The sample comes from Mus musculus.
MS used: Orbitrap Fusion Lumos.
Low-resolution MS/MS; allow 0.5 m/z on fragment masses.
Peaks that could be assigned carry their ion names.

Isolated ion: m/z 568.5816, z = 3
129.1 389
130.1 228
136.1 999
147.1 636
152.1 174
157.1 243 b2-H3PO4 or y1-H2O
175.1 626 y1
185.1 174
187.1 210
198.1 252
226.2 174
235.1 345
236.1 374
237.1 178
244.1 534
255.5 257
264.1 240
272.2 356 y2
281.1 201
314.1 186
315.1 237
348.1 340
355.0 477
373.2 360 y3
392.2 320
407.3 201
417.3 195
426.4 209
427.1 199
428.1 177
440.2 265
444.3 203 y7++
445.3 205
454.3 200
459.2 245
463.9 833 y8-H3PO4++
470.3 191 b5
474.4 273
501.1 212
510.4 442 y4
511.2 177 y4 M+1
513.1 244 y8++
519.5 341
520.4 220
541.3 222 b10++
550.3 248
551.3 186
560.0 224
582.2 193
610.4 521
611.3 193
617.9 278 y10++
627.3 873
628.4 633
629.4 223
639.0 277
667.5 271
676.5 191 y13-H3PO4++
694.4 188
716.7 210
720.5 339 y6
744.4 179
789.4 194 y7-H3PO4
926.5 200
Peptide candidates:
  SS(ph)GGTPLHS(ph)PLHTPR (prob. 60%)
  S(ph)SGGTPLHS(ph)PLHTPR (prob. 35%)
  SSGGT(ph)PLHS(ph)PLHTPR (prob. 5%)
Localization is not certain.
Measured neutral mass: 1702.723 Da